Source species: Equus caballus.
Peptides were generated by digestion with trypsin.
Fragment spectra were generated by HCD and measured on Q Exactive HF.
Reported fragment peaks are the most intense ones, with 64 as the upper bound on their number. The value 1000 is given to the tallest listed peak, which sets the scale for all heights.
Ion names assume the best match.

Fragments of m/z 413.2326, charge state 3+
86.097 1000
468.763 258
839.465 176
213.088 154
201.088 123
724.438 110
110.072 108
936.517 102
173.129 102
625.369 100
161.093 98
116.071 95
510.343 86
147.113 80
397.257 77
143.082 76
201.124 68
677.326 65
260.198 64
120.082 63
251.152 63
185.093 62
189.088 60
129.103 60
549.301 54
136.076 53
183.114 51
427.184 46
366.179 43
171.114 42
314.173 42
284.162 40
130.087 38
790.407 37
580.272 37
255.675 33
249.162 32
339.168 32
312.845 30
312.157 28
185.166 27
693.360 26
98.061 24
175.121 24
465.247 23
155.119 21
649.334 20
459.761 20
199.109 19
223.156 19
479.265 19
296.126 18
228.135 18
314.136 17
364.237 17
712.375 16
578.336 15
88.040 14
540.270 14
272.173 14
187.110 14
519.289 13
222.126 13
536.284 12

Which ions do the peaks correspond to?
147.11: y1+, 260.20: y2+, 397.26: y3+, 510.34: y4+, 255.68: y4++, 625.37: y5+, 724.44: y6+, 839.47: y7+, 936.52: y8+, 468.76: y8++, 312.85: y8+++, 519.29: y9++, 201.12: b2+, 129.10: y1-H2O+, 130.09: y1-NH3+, 459.76: y8-H2O++, 183.11: b2-H2O+, 284.16: b3-H2O+, 173.13: a2+, 161.09: internal ST-CO, 171.11: internal TP-CO, 185.09: internal PD-CO, 189.09: internal ST, 199.11: internal TP, 213.09: internal PD, 223.16: internal LH-CO, 251.15: internal LH, 296.13: internal TPD-H2O, 312.16: internal PDV, 314.14: internal TPD, 364.24: internal LHL, 366.18: internal DLH, 427.18: internal PDVD, 465.25: internal VDLH, 479.27: internal DLHL, 540.27: internal PDVDL, 677.33: internal PDVDLH, 86.10: L/I immonium, 88.04: D immonium, 110.07: H immonium

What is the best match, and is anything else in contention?
#1 ISTPDVDLHLK: 99%